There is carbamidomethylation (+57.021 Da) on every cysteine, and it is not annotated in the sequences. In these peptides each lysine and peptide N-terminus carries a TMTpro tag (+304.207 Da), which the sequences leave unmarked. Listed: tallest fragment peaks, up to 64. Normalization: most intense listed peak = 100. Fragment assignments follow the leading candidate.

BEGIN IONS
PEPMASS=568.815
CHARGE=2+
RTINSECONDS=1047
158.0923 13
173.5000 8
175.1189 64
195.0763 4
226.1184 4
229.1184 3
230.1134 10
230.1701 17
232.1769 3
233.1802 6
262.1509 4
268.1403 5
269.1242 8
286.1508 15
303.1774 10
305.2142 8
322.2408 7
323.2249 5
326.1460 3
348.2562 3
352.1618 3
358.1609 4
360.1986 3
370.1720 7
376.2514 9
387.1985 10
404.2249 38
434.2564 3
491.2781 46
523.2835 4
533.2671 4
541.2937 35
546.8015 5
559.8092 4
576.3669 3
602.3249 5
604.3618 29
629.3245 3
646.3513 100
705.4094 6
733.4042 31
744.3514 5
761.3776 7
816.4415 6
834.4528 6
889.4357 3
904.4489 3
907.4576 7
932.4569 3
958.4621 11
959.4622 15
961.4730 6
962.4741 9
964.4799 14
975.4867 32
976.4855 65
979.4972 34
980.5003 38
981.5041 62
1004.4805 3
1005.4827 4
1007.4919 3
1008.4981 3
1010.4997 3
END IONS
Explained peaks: y1 175.1189, y2 303.1774, y3 404.2249, y4 533.2671, y5 646.3513, y6 761.3776, b1 376.2514, b2 491.2781, b3 604.3618, b4 733.4042, b5 834.4528, y1-NH3 158.0923, y2-NH3 286.1508, y3-NH3 387.1985, y5-NH3 629.3245, y6-NH3 744.3514, b5-H2O 816.4415, a1 348.2562, a3 576.3669, a4 705.4094, precursor-H2O²⁺ 559.8092, internal DL 229.1184, internal TQ 230.1134, internal DLE 358.1609, intact tag 305.2142
Putative IDs:
1. ADLETQR | 99%
Modifications: only the fixed ones
Formula: C41[13C]7H82N12[15N]2O17
Monoisotopic mass: 1135.6158 Da
Explained intensity: 49%
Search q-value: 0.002
From protein: Ras-related protein R-Ras (Rras, D3Z8L7)
Protein's organism: Rattus norvegicus

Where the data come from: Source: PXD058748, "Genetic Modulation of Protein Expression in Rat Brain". Species sampled: Rattus norvegicus. Experimental condition: material: whole brain. Proteins were digested with trypsin. Mass spectrometer Orbitrap Fusion, fragmentation HCD.